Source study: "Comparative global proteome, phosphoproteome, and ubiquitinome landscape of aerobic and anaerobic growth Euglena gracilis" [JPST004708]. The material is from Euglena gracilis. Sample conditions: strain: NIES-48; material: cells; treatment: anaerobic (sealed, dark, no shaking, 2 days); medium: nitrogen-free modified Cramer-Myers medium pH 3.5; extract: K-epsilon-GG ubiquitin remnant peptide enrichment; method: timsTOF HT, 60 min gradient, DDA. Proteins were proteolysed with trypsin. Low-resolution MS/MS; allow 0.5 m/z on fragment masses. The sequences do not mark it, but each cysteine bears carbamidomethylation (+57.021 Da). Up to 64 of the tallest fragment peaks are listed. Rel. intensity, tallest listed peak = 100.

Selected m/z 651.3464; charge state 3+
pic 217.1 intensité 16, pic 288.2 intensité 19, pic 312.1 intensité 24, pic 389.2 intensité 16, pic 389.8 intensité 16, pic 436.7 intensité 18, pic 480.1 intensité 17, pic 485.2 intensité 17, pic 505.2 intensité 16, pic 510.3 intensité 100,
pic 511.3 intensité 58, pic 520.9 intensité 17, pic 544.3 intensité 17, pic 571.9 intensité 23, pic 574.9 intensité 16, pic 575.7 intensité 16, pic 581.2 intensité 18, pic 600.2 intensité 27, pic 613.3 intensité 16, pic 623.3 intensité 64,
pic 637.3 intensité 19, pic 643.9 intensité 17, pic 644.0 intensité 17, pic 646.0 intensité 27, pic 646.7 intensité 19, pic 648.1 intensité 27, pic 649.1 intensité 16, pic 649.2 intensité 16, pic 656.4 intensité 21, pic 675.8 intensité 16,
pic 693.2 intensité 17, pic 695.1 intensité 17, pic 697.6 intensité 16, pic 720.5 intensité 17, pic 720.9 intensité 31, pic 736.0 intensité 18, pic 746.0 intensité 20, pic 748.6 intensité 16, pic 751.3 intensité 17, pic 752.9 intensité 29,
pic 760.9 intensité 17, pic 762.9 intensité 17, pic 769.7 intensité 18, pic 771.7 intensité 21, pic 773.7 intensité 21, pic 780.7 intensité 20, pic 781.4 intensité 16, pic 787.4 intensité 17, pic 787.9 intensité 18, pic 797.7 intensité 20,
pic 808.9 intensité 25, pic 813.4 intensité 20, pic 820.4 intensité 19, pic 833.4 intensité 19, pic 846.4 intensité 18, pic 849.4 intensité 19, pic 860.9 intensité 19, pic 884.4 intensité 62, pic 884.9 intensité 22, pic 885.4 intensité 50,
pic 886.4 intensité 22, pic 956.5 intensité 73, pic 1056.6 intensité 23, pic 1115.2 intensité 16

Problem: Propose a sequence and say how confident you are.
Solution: AIAAGQQGLSVAFDLPTHR (99%)

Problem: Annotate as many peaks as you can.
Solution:
312.1 → y2
510.3 → y4
623.3 → y5
885.4 → y7
956.5 → y8
571.9 → y10(2+)
720.9 → y13(2+)
813.4 → y15(2+)
849.4 → y16(2+)
884.4 → y17(2+)
886.4 → y7 isotope

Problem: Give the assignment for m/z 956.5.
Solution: Assignment for m/z 956.5: y8, i.e. the last 8 residues (AFDLPTHR), charge 1+.

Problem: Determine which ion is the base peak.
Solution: The peak at m/z 510.3 is y4: the last 4 residues (PTHR), charge 1+.

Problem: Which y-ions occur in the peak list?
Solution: y2, y4, y5, y7, y8, y10, y13, y15, y16 and y17.

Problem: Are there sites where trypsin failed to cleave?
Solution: None.